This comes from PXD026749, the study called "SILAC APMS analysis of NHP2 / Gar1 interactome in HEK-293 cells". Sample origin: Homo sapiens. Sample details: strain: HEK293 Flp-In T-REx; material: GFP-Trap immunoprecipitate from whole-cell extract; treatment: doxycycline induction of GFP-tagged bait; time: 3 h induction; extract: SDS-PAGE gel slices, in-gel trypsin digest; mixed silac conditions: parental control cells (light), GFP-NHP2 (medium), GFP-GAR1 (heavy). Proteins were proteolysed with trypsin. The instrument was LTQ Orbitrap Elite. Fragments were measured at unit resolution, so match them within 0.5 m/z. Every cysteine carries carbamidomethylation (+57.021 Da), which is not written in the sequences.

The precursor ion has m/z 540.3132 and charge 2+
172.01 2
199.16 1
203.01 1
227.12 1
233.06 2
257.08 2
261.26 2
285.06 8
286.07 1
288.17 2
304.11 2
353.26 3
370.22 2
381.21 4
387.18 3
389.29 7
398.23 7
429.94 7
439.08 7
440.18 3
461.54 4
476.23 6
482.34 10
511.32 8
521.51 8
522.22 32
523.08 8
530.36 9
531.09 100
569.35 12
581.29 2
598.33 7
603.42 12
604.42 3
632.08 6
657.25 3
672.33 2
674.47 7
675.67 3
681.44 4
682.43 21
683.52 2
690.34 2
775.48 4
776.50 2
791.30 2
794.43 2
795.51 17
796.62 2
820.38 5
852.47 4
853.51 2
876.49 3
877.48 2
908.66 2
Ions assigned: 285.06 b(3), 370.22 a(4), 398.23 b(4), 482.34 y(4), 511.32 b(5), 531.09 parent-H2O++, 569.35 y(5), 598.33 b(6), 681.44 b(7)-H2O, 682.43 y(6), 683.52 y(6) 13C, 795.51 y(7), 796.62 y(7) 13C
Best match: GNIIISTPEK(+8.01) (almost certain, 99%)
Elemental formula: C41[13C]6H82N10[15N]2O16
Error: +0.4 ppm
Bonds covered: 4 of 9
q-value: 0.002
Order not shown by the fragments: G1-I3, T7-K10